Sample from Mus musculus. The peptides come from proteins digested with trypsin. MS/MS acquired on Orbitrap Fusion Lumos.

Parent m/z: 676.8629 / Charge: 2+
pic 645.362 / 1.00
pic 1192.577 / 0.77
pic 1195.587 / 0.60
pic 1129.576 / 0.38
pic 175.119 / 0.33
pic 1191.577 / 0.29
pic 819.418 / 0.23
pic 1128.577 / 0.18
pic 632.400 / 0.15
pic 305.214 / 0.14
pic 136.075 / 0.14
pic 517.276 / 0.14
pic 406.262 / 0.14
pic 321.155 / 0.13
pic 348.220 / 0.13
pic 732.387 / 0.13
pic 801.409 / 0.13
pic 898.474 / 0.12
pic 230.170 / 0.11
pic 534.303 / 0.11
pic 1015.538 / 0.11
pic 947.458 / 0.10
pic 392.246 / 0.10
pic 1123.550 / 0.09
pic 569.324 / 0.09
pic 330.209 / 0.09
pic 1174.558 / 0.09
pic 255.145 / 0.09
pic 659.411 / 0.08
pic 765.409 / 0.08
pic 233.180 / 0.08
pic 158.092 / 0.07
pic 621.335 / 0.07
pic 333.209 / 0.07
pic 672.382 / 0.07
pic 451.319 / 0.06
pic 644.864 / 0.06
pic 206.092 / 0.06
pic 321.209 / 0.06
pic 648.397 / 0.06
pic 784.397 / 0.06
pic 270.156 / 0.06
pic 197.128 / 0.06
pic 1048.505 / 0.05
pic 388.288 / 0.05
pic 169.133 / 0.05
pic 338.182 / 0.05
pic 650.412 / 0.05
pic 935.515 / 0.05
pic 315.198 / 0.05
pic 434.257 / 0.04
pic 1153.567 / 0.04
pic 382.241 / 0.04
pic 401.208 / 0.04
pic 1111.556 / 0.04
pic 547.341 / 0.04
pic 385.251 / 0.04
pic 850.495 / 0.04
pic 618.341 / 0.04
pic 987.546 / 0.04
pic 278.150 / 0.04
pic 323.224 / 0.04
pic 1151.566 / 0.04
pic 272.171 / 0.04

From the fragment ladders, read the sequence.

The uncharged mass of the precursor at m/z 676.8629 (2+) is 1351.711 Da.

y-ion ladder, read starting at the C-terminus, from H2O plus a proton (19.018):
y1 175.119: +156.101 = R
y2 338.182: +163.063 = Y
y4 534.303: +196.121 = tentatively P + V, order unknown
y5 621.335: +87.032 = S
y6 784.397: +163.062 = Y
y7 947.458: +163.061 = Y
Going from the last y ion to the whole peptide (MH+): 405.26 = T with the terminal +304.21

b ladder, starting at 1.007 for a proton, read from the N-terminus:
b1 406.262: +405.255 = T with the terminal +304.21
b2 569.324: +163.062 = Y
b3 732.387: +163.063 = Y
b4 819.418: +87.031 = S
b6 1015.538: +196.120 = tentatively P + V, order unknown
Whole peptide (MH+, less water) minus the last b ion: 319.17 = tentatively R + Y, order unknown

Combined: [+304.2071]-TYYS(196.120 Da)YR. These steps give only the mass of each gap.

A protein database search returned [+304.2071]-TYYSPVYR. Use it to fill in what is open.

196.120 Da is PV, whose residues add up to 196.121.
Calculated mass 1351.710 Da; observed 1351.711 Da.

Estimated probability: 0.99
Fragment matches:
175.119 → y1+
338.182 → y2+
534.303 → y4+
621.335 → y5+
784.397 → y6+
947.458 → y7+
406.262 → b1+
569.324 → b2+
732.387 → b3+
819.418 → b4+
1015.538 → b6+
158.092 → y1-NH3+
321.155 → y2-NH3+
517.276 → y4-NH3+
801.409 → b4-H2O+
987.546 → a6+
136.075 → Imm-Y
305.214 → tag ion